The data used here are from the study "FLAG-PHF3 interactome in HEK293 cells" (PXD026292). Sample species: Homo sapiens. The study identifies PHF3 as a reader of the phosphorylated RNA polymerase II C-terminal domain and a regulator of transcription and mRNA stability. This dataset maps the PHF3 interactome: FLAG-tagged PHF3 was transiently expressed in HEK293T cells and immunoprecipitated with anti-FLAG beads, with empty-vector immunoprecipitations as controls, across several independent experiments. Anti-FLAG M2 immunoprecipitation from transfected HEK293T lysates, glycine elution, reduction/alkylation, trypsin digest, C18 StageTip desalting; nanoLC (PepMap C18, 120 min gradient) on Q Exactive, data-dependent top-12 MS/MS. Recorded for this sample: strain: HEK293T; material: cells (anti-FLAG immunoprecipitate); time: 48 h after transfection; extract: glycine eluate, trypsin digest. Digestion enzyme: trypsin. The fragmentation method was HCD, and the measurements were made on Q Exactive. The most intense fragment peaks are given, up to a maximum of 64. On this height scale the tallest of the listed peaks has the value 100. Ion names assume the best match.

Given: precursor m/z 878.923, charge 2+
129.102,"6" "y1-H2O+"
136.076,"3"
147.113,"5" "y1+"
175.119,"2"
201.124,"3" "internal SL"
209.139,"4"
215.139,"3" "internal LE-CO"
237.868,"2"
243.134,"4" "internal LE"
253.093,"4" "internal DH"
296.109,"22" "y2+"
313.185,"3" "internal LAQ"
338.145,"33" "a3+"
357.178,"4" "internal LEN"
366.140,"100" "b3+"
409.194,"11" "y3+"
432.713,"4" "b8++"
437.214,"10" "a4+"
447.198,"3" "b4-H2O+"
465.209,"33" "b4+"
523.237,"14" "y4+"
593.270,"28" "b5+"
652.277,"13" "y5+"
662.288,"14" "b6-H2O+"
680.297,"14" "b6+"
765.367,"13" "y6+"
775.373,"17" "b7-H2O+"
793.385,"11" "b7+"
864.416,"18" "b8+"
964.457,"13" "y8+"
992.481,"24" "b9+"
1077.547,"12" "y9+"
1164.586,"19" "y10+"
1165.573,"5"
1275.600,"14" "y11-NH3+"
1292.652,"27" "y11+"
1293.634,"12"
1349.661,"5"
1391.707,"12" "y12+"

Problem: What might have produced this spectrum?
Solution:
#1 [Acetyl]-ADHVQSLAQLENLC[Methylthio]K (99%)

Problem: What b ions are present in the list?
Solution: b3, b4, b5, b6, b7, b8 and b9.